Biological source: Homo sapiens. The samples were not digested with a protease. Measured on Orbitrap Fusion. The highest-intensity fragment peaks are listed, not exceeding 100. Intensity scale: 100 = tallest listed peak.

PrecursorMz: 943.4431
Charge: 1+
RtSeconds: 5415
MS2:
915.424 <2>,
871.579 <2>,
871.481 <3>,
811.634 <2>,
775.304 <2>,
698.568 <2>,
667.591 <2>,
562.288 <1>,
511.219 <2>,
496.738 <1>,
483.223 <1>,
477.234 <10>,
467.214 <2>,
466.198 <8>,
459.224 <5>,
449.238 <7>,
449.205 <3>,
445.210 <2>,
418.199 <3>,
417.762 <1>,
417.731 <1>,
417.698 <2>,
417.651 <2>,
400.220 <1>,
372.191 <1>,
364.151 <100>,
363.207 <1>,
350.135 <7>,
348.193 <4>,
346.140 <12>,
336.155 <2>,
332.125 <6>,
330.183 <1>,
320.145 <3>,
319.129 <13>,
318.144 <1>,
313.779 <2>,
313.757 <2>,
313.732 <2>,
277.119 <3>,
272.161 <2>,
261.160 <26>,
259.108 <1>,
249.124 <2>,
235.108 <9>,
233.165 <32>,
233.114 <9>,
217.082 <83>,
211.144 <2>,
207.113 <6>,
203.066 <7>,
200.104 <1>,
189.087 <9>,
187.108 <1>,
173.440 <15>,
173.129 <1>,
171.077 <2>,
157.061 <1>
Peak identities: {"y3": 320.145, "y4": 467.214, "b2": 235.108, "b3": 364.151, "b4": 477.234, "y2-H2O": 187.108, "y4-H2O": 449.205, "y5-H2O": 562.288, "b4-H2O": 459.224, "a2": 207.113, "a3": 336.155, "a4": 449.238, "int. FDS-H2O": 332.125, "int. FDS": 350.135}
Match: AYELFDSV
ID confidence: possible, 50%
Alternatives: SEFLFSDV (unlikely, 30%); none of these (unlikely, 20%)
The evidence is split between these peptides.
Observed mass: 942.436 Da